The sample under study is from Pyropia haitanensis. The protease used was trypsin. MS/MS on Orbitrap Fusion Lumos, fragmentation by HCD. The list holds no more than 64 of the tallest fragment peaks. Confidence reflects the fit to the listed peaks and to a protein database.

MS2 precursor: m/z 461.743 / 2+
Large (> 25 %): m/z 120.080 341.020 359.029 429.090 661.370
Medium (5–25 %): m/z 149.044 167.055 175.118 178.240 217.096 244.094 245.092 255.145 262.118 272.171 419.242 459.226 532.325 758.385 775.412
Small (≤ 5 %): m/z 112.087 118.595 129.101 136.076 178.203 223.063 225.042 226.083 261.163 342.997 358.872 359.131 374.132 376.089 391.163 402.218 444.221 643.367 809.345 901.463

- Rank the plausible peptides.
  FNELFPR
ID confidence: 0.99

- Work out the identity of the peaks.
  m/z 112.087: imm R-NH3
m/z 120.080: imm F
m/z 175.118: y1
m/z 226.083: internal NE-H2O
m/z 244.094: internal NE
m/z 245.092: b2-NH3
m/z 255.145: y2-NH3
m/z 262.118: b2
m/z 272.171: y2
m/z 374.132: b3-NH3
m/z 391.163: b3
m/z 402.218: y3-NH3
m/z 419.242: y3
m/z 532.325: y4
m/z 643.367: y5-H2O
m/z 661.370: y5
m/z 758.385: y6-NH3
m/z 775.412: y6